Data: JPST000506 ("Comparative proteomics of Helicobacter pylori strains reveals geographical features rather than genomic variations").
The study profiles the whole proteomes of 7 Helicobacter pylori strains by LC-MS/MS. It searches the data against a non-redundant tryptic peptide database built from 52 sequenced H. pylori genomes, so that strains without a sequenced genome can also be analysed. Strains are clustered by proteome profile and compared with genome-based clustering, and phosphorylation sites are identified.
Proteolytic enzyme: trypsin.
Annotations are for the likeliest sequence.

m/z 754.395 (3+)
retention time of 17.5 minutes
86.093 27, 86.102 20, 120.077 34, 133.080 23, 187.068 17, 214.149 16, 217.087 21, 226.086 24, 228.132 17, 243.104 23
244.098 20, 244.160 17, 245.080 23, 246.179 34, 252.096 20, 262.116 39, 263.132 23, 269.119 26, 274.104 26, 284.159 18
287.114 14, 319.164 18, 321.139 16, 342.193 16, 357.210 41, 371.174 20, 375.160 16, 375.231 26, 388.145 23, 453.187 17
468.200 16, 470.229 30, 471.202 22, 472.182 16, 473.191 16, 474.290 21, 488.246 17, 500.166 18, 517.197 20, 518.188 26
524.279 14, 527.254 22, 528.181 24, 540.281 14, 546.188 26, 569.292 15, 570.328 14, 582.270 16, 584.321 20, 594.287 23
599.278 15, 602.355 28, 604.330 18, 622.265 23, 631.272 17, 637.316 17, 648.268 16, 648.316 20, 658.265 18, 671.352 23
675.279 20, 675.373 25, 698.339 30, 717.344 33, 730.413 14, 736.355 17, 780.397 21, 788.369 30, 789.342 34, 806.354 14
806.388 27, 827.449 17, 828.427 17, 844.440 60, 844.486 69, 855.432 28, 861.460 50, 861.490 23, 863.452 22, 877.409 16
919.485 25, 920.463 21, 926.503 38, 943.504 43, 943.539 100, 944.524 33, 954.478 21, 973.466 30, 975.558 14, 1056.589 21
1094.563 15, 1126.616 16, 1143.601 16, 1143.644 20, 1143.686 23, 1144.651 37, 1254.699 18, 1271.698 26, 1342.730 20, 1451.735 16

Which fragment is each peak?
246.179 [y2], 474.290 [y4], 602.355 [y5], 730.413 [y6], 844.440 [y7], 943.504 [y8], 1056.589 [y9], 1143.644 [y10], 1271.698 [y11], 1342.730 [y12], 262.116 [b2], 806.354 [b8], 357.210 [y3-H2O], 926.503 [y8-NH3], 1126.616 [y10-NH3], 517.197 [b5-H2O], 518.188 [b5-NH3], 631.272 [b6-NH3], 788.369 [b8-H2O], 789.342 [b8-NH3], 973.466 [b10-NH3], 274.104 [internal SAD], 388.145 [internal NSAD], 86.093 [imm L/I]

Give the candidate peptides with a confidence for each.
- FNSADISALAQSLVNQQVEVK | 99%

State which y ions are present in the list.
y2, y4, y5, y6, y7, y8, y9, y10, y11 and y12.

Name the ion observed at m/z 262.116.
The signal at m/z 262.116 is annotated b2: the first 2 residues (FN), charge 1+.